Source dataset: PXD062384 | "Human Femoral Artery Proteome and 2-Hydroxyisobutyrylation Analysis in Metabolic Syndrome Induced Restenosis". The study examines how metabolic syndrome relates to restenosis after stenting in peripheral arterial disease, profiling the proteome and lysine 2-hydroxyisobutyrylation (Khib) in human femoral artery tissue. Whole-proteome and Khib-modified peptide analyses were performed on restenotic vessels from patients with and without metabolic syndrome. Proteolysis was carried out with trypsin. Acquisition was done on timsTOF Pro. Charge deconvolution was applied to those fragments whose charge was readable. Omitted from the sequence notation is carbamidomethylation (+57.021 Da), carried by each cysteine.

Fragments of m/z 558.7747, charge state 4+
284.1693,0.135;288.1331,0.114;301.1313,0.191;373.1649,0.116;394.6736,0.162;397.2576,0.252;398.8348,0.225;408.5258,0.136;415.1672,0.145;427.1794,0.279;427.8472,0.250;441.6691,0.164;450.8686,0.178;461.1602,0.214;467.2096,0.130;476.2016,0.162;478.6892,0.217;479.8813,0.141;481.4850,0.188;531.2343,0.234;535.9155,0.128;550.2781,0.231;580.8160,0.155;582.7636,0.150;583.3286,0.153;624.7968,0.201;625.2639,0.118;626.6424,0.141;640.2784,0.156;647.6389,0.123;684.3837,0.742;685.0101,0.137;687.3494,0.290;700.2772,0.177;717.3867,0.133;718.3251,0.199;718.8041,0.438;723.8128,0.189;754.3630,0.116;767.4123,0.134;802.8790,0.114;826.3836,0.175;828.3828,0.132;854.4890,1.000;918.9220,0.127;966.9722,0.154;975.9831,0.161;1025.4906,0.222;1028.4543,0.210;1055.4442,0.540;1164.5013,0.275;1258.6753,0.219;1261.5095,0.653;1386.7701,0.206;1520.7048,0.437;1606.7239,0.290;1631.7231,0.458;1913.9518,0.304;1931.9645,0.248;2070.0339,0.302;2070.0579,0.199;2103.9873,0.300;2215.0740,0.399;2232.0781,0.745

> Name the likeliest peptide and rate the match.
YHCTHEAGVHSVGLTWIHK
Chance of being right: 0.99

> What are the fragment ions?
284.17  y2
301.13  b2
397.26  y3
427.18  b11+++
461.16  b3
478.69  b8++
580.82  y10-NH3++
583.33  y4
640.28  b11++
684.38  y5
718.33  b13++
767.41  y14++
854.49  y7
1055.44  b9
1261.51  b11-H2O
1386.77  y13-H2O
1631.72  b15-H2O
1913.95  y17-H2O
1931.96  y17
2232.08  p

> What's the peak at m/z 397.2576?
Peak at m/z 397.2576, assigned y3: the last 3 residues (IHK), charge 1+.

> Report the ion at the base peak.
At m/z 854.4890: y7, corresponding to the last 7 residues (GLTWIHK), charge 1+.

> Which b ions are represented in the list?
b2, b3, b8, b9, b11 and b13.